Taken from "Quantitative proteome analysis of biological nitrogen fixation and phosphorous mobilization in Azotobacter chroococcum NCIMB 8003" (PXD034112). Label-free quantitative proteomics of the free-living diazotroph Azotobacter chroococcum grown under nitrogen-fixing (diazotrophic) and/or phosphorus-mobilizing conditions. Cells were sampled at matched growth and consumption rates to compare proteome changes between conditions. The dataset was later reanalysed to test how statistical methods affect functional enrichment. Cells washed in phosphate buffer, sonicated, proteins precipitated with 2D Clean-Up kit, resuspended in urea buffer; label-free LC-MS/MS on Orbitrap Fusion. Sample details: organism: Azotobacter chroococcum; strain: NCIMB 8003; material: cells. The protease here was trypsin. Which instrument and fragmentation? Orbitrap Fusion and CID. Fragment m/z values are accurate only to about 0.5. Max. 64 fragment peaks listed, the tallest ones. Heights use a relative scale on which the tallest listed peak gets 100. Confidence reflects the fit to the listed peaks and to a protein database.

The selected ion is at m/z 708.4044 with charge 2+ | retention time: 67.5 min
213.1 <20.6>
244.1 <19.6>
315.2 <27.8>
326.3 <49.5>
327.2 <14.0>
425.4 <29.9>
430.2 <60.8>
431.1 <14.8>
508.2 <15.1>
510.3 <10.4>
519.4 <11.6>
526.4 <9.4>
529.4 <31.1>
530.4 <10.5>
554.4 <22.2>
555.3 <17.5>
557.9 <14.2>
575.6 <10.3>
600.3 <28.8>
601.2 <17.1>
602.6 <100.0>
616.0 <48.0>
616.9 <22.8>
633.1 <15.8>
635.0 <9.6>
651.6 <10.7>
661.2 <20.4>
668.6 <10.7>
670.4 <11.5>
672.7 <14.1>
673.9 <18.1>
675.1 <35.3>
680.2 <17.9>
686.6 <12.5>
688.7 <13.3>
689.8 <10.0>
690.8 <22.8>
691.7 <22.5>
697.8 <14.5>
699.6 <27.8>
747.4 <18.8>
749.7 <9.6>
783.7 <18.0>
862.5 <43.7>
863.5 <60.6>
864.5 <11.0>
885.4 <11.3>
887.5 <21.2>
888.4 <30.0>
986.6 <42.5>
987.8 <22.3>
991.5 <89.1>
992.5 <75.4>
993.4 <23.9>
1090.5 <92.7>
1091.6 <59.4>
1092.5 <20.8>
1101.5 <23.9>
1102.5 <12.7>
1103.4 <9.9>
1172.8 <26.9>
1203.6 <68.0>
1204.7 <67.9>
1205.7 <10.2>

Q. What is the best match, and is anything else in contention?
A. LVIVEDFAVDAPK (firm)

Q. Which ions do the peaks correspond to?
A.
213.1: b2
244.1: y2
315.2: y3
326.3: b3
425.4: b4
430.2: y4
431.1: y4 M+1
526.4: a5
529.4: y5
530.4: y5 M+1
554.4: b5
600.3: y6
602.6: y11²⁺
699.6: prec-H2O²⁺
747.4: y7
862.5: y8
887.5: b8
986.6: b9
991.5: y9
1090.5: y10
1091.6: y10 M+1
1101.5: b10
1102.5: b10 M+1
1172.8: b11
1203.6: y11

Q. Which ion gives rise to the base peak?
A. The ion at m/z 602.6 is y11²⁺, corresponding to the last 11 residues (IVEDFAVDAPK), charge 2+.

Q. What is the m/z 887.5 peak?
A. The ion b8 accounts for m/z 887.5: the first 8 residues (LVIVEDFA), charge 1+.